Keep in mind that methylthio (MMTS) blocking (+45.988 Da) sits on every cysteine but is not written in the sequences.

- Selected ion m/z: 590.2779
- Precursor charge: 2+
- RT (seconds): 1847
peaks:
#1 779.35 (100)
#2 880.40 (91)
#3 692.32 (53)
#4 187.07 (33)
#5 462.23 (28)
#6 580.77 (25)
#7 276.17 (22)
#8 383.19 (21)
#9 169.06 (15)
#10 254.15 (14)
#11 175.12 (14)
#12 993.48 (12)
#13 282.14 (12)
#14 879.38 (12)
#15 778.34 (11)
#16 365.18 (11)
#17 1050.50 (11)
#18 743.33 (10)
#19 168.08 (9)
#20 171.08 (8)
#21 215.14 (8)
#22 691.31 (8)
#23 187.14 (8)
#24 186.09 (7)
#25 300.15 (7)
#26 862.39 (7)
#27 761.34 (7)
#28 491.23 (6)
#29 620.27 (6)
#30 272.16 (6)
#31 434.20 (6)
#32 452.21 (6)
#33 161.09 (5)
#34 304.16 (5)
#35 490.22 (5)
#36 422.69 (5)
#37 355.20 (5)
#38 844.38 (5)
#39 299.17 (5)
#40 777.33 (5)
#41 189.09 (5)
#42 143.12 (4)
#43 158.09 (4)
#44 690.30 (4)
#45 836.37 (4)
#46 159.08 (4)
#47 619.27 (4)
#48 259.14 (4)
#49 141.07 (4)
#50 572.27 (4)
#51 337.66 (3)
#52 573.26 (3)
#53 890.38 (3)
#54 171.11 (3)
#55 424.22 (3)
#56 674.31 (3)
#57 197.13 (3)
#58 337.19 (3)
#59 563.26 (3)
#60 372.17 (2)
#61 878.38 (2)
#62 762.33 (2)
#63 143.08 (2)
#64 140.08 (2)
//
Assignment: EGLTSTEGETR
Match confidence: 0.99
PTMs: none; Calculated monoisotopic mass: 1178.5415 Da; Mass error: -0.2 ppm; Cleavages seen: 8 of 10; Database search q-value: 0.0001; Source protein: Plasma membrane ATPase (AXG93_3856s1110, A0A176VXJ0); Protein positions: 38-48; Order not fixed by the main ion series: T6-E7, G8-E9
Peak labels: 175.12 [y1]; 276.17 [y2]; 462.23 [y4]; 692.32 [y6]; 779.35 [y7]; 880.40 [y8]; 993.48 [y9]; 1050.50 [y10]; 187.07 [b2]; 300.15 [b3]; 158.09 [y1-NH3]; 259.14 [y2-NH3]; 573.26 [y5-H2O]; 674.31 [y6-H2O]; 337.66 [y6-H2O++]; 761.34 [y7-H2O]; 762.33 [y7-NH3]; 862.39 [y8-H2O]; 169.06 [b2-H2O]; 282.14 [b3-H2O]; 383.19 [b4-H2O]; 159.08 [a2]; 272.16 [a3]; 143.12 [internal GL-CO]; 161.09 [internal TS-CO]; 171.08 [internal TS-H2O]; 171.11 [internal GL]; 187.14 [internal LT-CO]; 189.09 [internal TS]; 197.13 [internal LT-H2O]; 215.14 [internal LT]

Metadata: Taxon: Marchantia polymorpha. The enzyme used for digestion was trypsin. Fragment spectra were generated by HCD and measured on Orbitrap Exploris 480.